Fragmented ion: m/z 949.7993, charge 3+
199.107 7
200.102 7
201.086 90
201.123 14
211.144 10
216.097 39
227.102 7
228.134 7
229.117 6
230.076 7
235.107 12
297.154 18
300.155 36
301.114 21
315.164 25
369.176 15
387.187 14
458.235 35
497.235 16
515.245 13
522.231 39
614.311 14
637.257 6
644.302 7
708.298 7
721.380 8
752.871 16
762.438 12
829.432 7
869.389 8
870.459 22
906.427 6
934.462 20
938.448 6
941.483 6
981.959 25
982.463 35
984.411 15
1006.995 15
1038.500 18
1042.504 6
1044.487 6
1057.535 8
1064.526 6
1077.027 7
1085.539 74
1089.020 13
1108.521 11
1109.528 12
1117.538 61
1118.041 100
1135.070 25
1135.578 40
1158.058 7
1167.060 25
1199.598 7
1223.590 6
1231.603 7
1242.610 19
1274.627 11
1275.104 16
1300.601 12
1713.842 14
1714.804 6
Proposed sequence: AEVSQVGTISANADREIGDLIADAM(ox)ER, probability 0.99
Theoretical neutral mass: 2846.3716 Da | Share of listed intensity explained: 74% | Bonds covered: 14 of 26 | Protein match: Mitochondria-targeted chaperonin (CPN60_1, B7FQ72) | Position in protein: 166-192 | Observed mass: 2846.376 Da | Order taken from the database: A1-E2, A11-D14, R15-D19, A24-R27
Marked peaks: 201.086 [b2+], 297.154 [VSQ-H2O internal], 300.155 [b3+], 301.114 [NAD internal], 315.164 [VSQ internal], 369.176 [b4-H2O+], 387.187 [b4+], 458.235 [y4-CH4SO+], 497.235 [b5-H2O+], 515.245 [b5+], 522.231 [y4+], 614.311 [b6+], 637.257 [y5+], 708.298 [y6+], 752.871 [y13++], 870.459 [y8-CH4SO+], 934.462 [y8+], 938.448 [y17++], 981.959 [y18++], 982.463 [y18++ M+1], 1038.500 [y19++], 1085.539 [y21-CH4SO++], 1089.020 [y20++], 1108.521 [y21-H2O++], 1117.538 [y21++], 1118.041 [y21++ M+1], 1135.070 [y22-CH4SO++], 1135.578 [y22-CH4SO++ M+1], 1158.058 [y22-H2O++], 1167.060 [y22++], 1242.610 [y24-CH4SO++], 1274.627 [y24++]

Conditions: The biological material was derived from Phaeodactylum tricornutum. Sample details: material: cells. Proteins were proteolysed with trypsin. Instrument used: Q Exactive Plus.